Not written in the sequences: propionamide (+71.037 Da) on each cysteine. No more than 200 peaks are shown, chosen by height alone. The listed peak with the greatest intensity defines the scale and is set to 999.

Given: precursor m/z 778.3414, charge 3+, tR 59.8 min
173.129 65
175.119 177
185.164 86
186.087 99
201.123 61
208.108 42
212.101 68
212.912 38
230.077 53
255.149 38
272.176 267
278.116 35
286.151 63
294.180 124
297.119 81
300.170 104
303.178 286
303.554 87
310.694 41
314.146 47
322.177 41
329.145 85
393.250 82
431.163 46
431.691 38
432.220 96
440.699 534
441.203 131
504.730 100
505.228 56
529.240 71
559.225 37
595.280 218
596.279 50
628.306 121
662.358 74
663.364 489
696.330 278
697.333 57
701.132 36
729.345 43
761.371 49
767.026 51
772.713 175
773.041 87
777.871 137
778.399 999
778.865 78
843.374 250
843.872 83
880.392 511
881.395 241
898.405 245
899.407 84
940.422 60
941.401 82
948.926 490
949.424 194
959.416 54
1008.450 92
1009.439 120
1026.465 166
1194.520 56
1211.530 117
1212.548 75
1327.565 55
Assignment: WINDVEDSYGQQW[+15.9949]TYEQR (prob. 0.90)
Mods: oxidation on W13; Chemical formula: C103H141N27O36; Mass error: -0.4 ppm; Matched intensity: 51%; Stretches of unproven order: W1-I2, N3-D4, E6-S8, G10-Q11
Peak identities: 440.699 y6-H2O++, 880.392 y6-H2O, 303.178 y2, 696.330 y5, 272.176 a2, 898.405 y6, 881.395 y6-H2O iso1, 595.280 y4, 175.119 y1, 1026.465 y7, 441.203 y6-H2O++ iso1, 628.306 b5, 1009.439 y7-NH3, 1211.530 y9, 300.170 b2, 504.730 y7-H2O++, 186.087 internal-GQ, 432.220 y3, 1008.450 y7-H2O, 329.145 internal-NDV, 899.407 y6 iso1, 941.401 b8-H2O, 529.240 b4, 286.151 y2-NH3, 697.333 y5 iso1, 1194.520 y9-NH3, 505.228 y7-H2O++ iso1, 959.416 b8, 230.077 internal-ND, 596.279 y4 iso1, 314.146 internal-GQQ

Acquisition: The sample was prepared from Bos taurus. Sample details: strain: German Holstein; material: kidney cortex and medulla; medium: total mixed ration, 15% crude protein. For digestion, trypsin was used. The mass spectrometer used for acquisition was Q Exactive HF.